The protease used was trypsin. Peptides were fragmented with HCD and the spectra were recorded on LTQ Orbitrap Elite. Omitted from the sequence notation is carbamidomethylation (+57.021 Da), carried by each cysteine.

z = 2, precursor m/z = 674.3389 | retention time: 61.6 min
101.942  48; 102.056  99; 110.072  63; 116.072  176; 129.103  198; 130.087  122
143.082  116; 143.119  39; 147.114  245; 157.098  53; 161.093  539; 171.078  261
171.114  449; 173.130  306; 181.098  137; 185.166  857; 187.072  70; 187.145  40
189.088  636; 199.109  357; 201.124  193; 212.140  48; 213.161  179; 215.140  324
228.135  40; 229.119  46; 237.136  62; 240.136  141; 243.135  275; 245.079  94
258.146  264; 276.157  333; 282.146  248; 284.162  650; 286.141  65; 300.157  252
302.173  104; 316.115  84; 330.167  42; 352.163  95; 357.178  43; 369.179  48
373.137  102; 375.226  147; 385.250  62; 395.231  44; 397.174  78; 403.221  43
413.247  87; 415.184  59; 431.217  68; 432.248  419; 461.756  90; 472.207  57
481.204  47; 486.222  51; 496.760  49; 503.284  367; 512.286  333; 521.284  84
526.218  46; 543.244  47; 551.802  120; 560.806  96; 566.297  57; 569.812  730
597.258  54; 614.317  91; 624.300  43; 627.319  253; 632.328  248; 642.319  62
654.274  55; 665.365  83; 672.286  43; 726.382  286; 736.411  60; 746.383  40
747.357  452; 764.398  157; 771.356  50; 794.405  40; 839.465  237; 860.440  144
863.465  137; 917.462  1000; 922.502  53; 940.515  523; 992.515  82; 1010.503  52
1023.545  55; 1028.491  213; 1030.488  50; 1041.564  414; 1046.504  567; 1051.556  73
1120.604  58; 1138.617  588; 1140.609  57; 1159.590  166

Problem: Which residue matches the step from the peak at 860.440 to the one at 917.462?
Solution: A gap of 57.022 fits glycine (G), residue mass 57.021.

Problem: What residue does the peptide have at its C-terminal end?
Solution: Lysine, symbol K.

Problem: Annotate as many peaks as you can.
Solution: 102.056: immonium E; 129.103: y1-H2O; 130.087: y1-NH3; 147.114: y1; 161.093: a2; 171.078: b2-H2O; 189.088: b2; 228.135: internal-AGV; 258.146: y2-H2O; 276.157: y2; 282.146: internal-LEG-H2O; 284.162: b3-H2O; 286.141: internal-GLD; 300.157: internal-LEG; 302.173: b3; 316.115: internal-DEA; 330.167: internal-SLE; 357.178: internal-EAGV; 373.137: internal-DEAG; 375.226: y3; 403.221: a4; 415.184: internal-EGLD; 431.217: b4; 432.248: y4; 503.284: y5; 614.317: y6-H2O; 632.328: y6; 747.357: y7; 860.440: y8; 917.462: y9; 1028.491: y10-H2O; 1046.504: y10; 1159.590: y11

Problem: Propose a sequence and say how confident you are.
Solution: TSLEGLDEAGVEK (99%)

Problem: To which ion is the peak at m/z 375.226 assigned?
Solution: The annotation at m/z 375.226 is y3, which stands for the last 3 residues (VEK), charge 1+.